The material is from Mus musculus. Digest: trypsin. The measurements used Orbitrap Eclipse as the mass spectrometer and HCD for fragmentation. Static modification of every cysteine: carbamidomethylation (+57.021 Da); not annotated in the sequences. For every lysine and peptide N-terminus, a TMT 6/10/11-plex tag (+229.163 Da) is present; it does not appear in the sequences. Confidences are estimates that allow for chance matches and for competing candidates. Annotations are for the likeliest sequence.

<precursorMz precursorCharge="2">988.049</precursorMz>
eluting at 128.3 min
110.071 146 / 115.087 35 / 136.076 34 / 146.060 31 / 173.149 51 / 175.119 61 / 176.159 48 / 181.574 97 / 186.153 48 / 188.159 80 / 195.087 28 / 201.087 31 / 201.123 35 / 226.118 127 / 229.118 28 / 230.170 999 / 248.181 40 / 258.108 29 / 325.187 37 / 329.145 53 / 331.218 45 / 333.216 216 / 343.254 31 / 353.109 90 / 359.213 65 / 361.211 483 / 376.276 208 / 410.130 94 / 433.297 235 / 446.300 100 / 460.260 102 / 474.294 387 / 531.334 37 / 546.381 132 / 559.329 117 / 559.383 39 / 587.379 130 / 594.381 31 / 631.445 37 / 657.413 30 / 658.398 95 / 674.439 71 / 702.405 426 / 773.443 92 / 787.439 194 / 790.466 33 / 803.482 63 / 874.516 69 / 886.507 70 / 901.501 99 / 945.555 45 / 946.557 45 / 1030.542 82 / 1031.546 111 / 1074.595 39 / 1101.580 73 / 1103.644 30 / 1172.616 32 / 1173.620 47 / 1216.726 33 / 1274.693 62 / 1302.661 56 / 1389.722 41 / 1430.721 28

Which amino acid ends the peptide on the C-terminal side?
K, lysine.

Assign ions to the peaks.
230.170: cleaved tag
361.211: b1
702.405: b4
474.294: b2
433.297: y2
333.216: a1
376.276: y1
546.381: y3
587.379: b3
446.300: a2
901.501: b6
773.443: b5
1030.542: b7
1101.580: b8
674.439: y4
874.516: y6
803.482: y5
329.145: internal-AQE
945.555: y7
946.557: y7 13C
1074.595: y8
559.383: a3
201.123: internal-ID-CO
1172.616: b9
201.087: internal-EA
657.413: y4-NH3
258.108: internal-QE
229.118: internal-ID

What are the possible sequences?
{"MLIDAQEAAEQLGK": 0.99}

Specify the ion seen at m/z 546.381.
At m/z 546.381: y3, corresponding to the last 3 residues (LGK), charge 1+.